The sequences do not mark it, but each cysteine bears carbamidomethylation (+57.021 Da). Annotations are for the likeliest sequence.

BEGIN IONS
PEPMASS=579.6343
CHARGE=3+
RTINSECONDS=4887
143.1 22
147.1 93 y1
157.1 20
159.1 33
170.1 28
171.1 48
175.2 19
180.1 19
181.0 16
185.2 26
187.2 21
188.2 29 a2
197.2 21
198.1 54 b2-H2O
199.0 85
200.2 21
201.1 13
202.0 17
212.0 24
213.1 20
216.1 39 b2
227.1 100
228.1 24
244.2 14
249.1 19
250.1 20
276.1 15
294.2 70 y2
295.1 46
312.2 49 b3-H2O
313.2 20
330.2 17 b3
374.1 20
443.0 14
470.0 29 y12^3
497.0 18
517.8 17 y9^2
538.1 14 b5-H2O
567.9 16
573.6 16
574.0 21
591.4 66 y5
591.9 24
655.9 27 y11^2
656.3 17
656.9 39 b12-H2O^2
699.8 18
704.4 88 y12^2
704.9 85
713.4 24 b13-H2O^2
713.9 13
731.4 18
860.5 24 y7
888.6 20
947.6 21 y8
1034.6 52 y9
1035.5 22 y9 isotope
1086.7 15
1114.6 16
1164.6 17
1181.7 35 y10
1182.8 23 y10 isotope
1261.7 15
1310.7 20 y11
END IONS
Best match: QSNPEFSSLRPSIFK, almost certain
PTMs: none; Elemental formula: C78H121N21O24; Calculated mass: 1735.8893 Da; Intensity explained: 44%; Bond coverage: 10 of 14; From protein: Uncharacterized protein (AB1Y20_018065, A0AB34JPV1); Residues: 426-440; Stretches of unproven order: Q1-S2, L9-R10, P11-I13

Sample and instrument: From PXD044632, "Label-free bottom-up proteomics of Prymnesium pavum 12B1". Sample source (organism): Prymnesium parvum. Conditions of this sample: strain: 12B1; material: lyophilized cell pellet; extract: tryptic peptides (urea/SDS lysate). The peptides come from proteins digested with trypsin. MS instrument: Orbitrap Fusion | fragmentation: HCD. MS2 resolution: low (0.5 m/z tolerance).